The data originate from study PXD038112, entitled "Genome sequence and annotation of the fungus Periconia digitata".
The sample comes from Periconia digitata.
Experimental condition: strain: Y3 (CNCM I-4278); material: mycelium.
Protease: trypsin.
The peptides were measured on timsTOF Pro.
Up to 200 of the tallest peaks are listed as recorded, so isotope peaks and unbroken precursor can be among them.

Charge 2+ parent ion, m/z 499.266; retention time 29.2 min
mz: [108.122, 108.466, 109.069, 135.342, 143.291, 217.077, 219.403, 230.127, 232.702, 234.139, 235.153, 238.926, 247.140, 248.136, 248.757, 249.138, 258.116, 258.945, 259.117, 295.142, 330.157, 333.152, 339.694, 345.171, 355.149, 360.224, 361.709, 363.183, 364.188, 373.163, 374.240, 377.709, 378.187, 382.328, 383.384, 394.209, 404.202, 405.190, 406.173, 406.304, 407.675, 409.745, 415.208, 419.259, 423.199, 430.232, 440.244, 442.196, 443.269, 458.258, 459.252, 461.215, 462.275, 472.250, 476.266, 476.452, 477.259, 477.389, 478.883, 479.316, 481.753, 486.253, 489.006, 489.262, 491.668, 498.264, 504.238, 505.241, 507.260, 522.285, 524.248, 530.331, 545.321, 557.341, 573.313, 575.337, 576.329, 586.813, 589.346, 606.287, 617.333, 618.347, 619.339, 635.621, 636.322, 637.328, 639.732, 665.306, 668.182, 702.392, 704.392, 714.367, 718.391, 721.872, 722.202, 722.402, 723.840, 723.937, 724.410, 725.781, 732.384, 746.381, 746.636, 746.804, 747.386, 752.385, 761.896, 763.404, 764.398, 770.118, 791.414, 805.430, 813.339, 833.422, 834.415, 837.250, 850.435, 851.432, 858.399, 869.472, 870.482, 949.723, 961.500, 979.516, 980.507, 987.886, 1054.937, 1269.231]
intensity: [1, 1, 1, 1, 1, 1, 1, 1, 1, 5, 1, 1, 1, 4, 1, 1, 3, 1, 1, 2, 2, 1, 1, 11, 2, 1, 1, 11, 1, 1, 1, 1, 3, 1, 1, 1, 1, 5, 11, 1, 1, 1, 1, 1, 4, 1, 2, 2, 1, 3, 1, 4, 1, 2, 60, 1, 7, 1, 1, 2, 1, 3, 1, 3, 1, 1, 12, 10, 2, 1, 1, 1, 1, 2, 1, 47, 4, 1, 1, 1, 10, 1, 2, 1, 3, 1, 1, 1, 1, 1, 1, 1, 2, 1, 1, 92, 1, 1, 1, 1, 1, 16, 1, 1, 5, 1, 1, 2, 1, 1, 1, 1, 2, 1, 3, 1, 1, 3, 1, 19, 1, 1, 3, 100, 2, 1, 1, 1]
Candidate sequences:
1. QFFVLESK | 0.99
Monoisotopic mass: 996.5280 Da
Matched intensity: 59%
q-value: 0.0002
Protein's organism: Periconia digitata
Neutral mass: 996.517 Da
Fragment assignments:
  234.14 y2
  363.18 y3
  476.27 y4
  575.34 y5
  722.40 y6
  361.71 y6²⁺
  869.47 y7
  423.20 b3
  764.40 b6
  851.43 b7
  345.17 y3-H2O
  458.26 y4-H2O
  459.25 y4-NH3
  230.13 y4-NH3²⁺
  704.39 y6-H2O
  405.19 b3-H2O
  406.17 b3-NH3
  617.33 b5-H2O
  746.38 b6-H2O
  833.42 b7-H2O
  834.42 b7-NH3
  248.14 a2
  247.14 int FV
  295.14 int FF
  360.22 int FVL
  394.21 int FFV
  249.14 a2 13C
  364.19 y3 13C
  747.39 b6-H2O 13C
  870.48 y7 13C